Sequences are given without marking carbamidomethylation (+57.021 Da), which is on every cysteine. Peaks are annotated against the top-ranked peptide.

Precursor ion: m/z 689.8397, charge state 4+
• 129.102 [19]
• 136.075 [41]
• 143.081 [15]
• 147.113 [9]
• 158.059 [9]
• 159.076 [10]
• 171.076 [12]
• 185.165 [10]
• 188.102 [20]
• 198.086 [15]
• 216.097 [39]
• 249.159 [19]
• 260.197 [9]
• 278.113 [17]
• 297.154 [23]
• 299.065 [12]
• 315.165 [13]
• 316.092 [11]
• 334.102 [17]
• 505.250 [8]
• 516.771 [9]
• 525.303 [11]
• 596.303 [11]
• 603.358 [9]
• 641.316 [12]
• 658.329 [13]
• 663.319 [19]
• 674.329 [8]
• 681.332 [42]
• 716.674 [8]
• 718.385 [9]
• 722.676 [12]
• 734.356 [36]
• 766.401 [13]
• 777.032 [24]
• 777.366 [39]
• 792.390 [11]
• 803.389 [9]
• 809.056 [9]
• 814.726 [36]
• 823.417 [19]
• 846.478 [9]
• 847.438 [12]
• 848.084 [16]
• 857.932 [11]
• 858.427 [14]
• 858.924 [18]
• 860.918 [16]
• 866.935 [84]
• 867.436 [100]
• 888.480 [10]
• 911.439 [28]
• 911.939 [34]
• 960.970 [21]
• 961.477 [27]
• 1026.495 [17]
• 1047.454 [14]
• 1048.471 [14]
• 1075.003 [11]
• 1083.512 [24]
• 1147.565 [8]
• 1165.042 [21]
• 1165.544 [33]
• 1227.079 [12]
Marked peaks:
147.113 → y1
525.303 → y4
803.389 → y6
1047.454 → y8
792.390 → y13 2+
860.918 → y14 2+
911.439 → y15 2+
960.970 → y16 2+
1026.495 → y17 2+
1083.512 → y18 2+
722.676 → y18 3+
1165.042 → y19 2+
777.032 → y19 3+
814.726 → y20 3+
216.097 → b2
315.165 → b3
129.102 → y1-H2O
1075.003 → y18-NH3 2+
198.086 → b2-H2O
297.154 → b3-H2O
188.102 → a2
136.075 → imm Y
777.366 → y19 3+ isotope
911.939 → y15 2+ isotope
961.477 → y16 2+ isotope
1165.544 → y19 2+ isotope
Putative IDs: {"NTVLYNMVTHGHLTKN(+0.98)EYDKYSK": 0.95}
Precursor mass error: +0.8 ppm | Share of listed intensity explained: 46% | Cleavages seen: 13 of 22 | Measured neutral mass: 2755.330 Da | Order taken from the database: N1-T2, G11-K15, N16-E17, Y18-D19, K20-S22

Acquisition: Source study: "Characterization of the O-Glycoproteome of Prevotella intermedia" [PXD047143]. Taxonomy: Prevotella intermedia ATCC 25611 = DSM 20706. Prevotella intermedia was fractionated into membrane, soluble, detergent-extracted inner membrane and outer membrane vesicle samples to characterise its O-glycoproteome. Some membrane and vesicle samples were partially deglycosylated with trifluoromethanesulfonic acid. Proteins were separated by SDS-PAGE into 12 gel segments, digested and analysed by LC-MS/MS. Experimental condition: strain: ATCC 25611. Cleaved with trypsin. The instrument in this experiment was Orbitrap Fusion Lumos.